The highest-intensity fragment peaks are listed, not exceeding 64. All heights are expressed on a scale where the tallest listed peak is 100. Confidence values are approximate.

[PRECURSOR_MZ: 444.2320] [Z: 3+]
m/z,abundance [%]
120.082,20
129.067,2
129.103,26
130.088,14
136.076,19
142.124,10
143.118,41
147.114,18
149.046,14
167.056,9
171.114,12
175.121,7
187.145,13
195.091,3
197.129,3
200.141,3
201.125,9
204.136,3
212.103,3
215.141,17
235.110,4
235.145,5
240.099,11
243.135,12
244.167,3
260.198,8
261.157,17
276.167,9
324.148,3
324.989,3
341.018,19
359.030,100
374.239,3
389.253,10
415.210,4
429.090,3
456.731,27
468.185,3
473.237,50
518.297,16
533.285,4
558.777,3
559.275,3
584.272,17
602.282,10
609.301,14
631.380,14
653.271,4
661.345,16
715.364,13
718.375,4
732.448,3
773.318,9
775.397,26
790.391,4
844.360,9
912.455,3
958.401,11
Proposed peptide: ITGFHGSADANLK
Certainty: very strong
Runners-up: none
Modified residues: none
Measured neutral mass: 1329.674 Da
Order taken from the database: G3-F4, S7-A10
Matched peaks: 147.114 y1; 260.198 y2; 374.239 y3; 718.375 y7; 775.397 y8; 912.455 y9; 456.731 y9^2; 558.777 y11^2; 609.301 y12^2; 215.141 b2; 129.103 y1-H2O; 130.088 y1-NH3; 197.129 b2-H2O; 584.272 b12-NH3^2; 187.145 a2; 244.167 a3; 120.082 imm F; 559.275 y11^2 iso1

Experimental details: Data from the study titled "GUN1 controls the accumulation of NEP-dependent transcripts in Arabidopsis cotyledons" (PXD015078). Material from Arabidopsis thaliana was analysed. Peptides were generated by digestion with trypsin. Instrument used: Q Exactive.